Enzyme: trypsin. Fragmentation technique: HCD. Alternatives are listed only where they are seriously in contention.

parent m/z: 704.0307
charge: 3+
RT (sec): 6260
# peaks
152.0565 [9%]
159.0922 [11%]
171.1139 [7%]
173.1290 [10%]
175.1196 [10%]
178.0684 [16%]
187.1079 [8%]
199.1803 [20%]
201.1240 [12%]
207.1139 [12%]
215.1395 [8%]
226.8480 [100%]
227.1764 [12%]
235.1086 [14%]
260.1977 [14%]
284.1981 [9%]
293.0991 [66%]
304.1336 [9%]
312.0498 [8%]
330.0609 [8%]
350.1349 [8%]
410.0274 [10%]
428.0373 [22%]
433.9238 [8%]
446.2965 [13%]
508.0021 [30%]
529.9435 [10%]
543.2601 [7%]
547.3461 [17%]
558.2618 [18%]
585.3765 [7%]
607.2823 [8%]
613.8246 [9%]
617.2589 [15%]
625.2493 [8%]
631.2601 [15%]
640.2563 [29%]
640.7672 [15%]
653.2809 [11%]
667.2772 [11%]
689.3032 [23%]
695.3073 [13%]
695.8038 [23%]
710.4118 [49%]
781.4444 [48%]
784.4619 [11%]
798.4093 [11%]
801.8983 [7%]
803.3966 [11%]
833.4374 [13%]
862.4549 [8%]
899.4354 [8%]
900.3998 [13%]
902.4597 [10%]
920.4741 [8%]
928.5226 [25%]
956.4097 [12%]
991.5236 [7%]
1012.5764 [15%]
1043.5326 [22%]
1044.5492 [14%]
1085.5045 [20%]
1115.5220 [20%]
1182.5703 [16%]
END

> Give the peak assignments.
y2 260.20
y4 446.30
y5 547.35
y6 710.41
y7 781.44
y8 928.52
y9 1043.53
b2 227.18
b7 833.44
b8 920.47
b10 1182.57
y4-NH3++ 215.14
b8-H2O 902.46
a2 199.18
internal EGY 350.13

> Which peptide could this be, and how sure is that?
LLKEEGYSFDFAYTSVLK
Confidence: near certain

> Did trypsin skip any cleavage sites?
Missed cleavages: 1; C-terminal to K3.